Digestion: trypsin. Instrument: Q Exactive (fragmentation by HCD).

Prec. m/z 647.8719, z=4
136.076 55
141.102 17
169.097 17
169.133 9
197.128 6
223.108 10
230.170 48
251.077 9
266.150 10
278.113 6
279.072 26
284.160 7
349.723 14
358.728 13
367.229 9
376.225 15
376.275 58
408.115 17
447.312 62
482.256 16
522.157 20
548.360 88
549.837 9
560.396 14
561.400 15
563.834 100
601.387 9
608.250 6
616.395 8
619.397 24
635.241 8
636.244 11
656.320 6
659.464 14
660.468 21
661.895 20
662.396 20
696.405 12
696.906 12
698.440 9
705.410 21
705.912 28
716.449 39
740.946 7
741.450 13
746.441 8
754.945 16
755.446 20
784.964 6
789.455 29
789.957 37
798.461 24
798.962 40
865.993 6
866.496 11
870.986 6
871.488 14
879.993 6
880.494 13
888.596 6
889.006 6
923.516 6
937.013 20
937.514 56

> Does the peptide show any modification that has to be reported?
Yes. The peptide carries the following: a TMT 6/10/11-plex tag on the N-terminus, a TMT 6/10/11-plex tag on K6 and a TMT 6/10/11-plex tag on K18.

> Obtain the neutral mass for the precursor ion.
2587.458 Da, i.e. (m/z − 1.00728) × 4.

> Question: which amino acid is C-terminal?
K = lysine.

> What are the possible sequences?
(+229.16)-HDSSLK(+229.16)PVSVSYNPATAK(+229.16) (prob. 0.99)

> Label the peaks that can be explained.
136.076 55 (imm(Y))
141.102 17 (int. PA-28)
169.097 17 (int. PA)
169.133 9 (int. PV-28)
197.128 6 (int. PV)
223.108 10 (?)
230.170 48 (tag ion)
251.077 9 (?)
266.150 10 (int. PVS-18)
278.113 6 (int. YN)
279.072 26 (?)
284.160 7 (int. PVS)
349.723 14 (y5-18^2)
358.728 13 (y5^2)
367.229 9 (b1)
376.225 15 (b6^3)
376.275 58 (y1)
408.115 17 (?)
447.312 62 (y2)
482.256 16 (b2)
522.157 20 (?)
548.360 88 (y3)
549.837 9 (?)
560.396 14 (?)
561.400 15 (?)
563.834 100 (b6^2)
601.387 9 (y4-18)
608.250 6 (?)
616.395 8 (?)
619.397 24 (y4)
635.241 8 (?)
636.244 11 (?)
656.320 6 (b4)
659.464 14 (?)
660.468 21 (?)
661.895 20 (b8^2)
662.396 20 (b8^2+i)
696.405 12 (b9-18^2)
696.906 12 (b9-18^2+i)
698.440 9 (y5-18)
705.410 21 (b9^2)
705.912 28 (b9^2+i)
716.449 39 (y5)
740.946 7 (?)
741.450 13 (?)
746.441 8 (?)
754.945 16 (b10^2)
755.446 20 (b10^2+i)
784.964 6 (?)
789.455 29 (b11-18^2)
789.957 37 (b11-18^2+i)
798.461 24 (b11^2)
798.962 40 (b11^2+i)
865.993 6 (?)
866.496 11 (?)
870.986 6 (b12-18^2)
871.488 14 (?)
879.993 6 (b12^2)
880.494 13 (?)
888.596 6 (?)
889.006 6 (?)
923.516 6 (?)
937.013 20 (b13^2)
937.514 56 (?)

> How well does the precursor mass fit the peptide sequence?
Referenced to the computed m/z of 647.8717, the error is +0.3 ppm.

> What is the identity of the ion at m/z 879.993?
m/z 879.993: b12^2, the first 12 residues (HDSSLKPVSVSY), charge 2+.

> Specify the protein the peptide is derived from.
Carbonic anhydrase 1 (Ca1, B0BNN3), residues 41 to 58.

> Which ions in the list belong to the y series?
y1, y2, y3, y4 and y5.